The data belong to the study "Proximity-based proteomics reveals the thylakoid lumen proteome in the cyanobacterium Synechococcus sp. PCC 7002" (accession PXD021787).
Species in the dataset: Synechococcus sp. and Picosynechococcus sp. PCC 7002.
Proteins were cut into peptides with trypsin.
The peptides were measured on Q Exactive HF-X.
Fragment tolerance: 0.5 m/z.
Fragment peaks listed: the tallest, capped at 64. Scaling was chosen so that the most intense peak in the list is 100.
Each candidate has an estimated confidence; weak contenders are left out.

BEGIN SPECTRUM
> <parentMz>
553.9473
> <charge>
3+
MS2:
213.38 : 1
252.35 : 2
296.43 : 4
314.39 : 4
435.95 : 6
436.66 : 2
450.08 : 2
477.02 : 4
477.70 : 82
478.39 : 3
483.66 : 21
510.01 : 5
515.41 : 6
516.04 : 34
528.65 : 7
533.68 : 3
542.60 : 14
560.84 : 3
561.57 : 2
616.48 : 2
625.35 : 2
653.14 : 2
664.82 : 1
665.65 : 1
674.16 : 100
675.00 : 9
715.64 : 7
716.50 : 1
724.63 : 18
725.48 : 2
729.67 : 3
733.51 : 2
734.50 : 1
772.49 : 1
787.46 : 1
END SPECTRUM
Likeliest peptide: DPTPELHHWTLWK (confidence 99%)
Modified residues: none
Monoisotopic mass: 1658.8205 Da
Precursor error: -0.3 ppm
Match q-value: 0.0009
From protein: Ribulose bisphosphate carboxylase small subunit (cbbS, Q44178)
Labelled peaks: 435.95: y6++, 483.66: y11+++, 516.04: y12+++, 560.84: y8++, 674.16: y10++, 724.63: y11++